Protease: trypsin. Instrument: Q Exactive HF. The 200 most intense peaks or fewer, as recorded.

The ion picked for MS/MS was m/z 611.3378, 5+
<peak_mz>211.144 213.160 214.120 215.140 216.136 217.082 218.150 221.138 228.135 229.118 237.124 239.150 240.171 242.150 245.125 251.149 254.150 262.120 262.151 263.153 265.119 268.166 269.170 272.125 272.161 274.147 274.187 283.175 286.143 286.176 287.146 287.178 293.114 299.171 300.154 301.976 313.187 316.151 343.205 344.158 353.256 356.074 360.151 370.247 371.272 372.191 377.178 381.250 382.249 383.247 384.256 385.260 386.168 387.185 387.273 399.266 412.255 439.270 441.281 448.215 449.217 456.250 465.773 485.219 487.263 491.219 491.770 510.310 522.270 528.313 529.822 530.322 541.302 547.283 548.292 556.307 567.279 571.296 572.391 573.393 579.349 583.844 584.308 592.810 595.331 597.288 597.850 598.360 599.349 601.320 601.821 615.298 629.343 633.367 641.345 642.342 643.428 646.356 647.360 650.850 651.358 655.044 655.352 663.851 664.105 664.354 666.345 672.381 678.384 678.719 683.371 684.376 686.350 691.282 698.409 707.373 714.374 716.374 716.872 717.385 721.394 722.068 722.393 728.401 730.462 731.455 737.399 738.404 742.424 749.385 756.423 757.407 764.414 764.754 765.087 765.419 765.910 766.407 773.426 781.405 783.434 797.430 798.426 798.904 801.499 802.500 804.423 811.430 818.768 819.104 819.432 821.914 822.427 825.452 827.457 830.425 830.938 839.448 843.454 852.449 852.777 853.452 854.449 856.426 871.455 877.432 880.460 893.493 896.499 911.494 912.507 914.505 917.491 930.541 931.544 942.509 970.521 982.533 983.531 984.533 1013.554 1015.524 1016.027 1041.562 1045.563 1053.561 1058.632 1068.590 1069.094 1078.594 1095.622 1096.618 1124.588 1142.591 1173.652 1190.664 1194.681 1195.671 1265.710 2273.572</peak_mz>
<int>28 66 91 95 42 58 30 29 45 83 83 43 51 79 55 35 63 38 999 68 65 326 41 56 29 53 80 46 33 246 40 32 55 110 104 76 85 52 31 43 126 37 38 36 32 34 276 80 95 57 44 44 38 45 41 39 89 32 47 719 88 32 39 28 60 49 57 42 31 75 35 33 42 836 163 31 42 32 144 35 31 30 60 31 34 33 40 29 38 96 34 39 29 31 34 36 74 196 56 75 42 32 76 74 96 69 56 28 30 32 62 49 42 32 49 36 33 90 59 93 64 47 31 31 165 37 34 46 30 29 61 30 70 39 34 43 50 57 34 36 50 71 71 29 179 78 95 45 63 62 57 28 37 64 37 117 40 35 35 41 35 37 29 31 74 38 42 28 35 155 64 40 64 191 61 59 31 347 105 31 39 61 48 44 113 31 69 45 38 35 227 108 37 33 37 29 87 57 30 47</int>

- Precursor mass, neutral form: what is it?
  Result 3051.653 Da; calc: (m/z − 1.00728) × 5.

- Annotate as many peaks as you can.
  internal IV at 213.160; internal SE at 217.082; internal LN at 228.135; internal EV at 229.118; internal LQ at 242.150; y2-NH3 at 245.125; internal ALS-H2O at 254.150; y2 at 262.151; y2 isotope at 263.153; internal ALS at 272.161; y5 2+ at 274.147; b3 at 299.171; internal VAE at 300.154; internal QAI at 313.187; internal EVS at 316.151; y3-NH3 at 360.151; internal KGAL at 370.247; internal QDK at 372.191; y3 at 377.178; internal AEVS at 387.185; b4 at 412.255; internal KQAI at 441.281; y4 at 448.215; y4 isotope at 449.217; b8 2+ at 456.250; b9 2+ at 491.770; y5 at 547.283; y5 isotope at 548.292; b11 2+ at 597.850; b12 2+ at 633.367; y6 at 646.356; y6 isotope at 647.360; y14 2+ at 672.381; y7 at 717.385; y15-NH3 2+ at 728.401; y23 3+ at 757.407; b7-NH3 at 766.407; b7 at 783.434; y8 at 804.423; b8-H2O at 893.493; b8 at 911.494; y10-H2O at 970.521; b9 at 982.533; b9 isotope at 983.531; b9 2nd isotope at 984.533; y11 at 1045.563; b21 2+ at 1068.590; b21 2+ isotope at 1069.094; b10-NH3 at 1078.594; b10 at 1095.622; b10 isotope at 1096.618; y12 at 1173.652; y24-H2O 2+ at 1190.664; b11 at 1194.681; b12 at 1265.710

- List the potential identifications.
  ALNLQDKQAIVAEVSEVAKGALSAVVADSR
Confidence in the match: 99%

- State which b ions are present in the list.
  b3, b4, b7, b8, b9, b10, b11, b12 and b21.

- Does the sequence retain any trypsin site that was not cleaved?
  It contains 2, located after K7 and K19.

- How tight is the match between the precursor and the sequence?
  Using the theoretical m/z of 611.3386, one obtains an error of -1.2 ppm.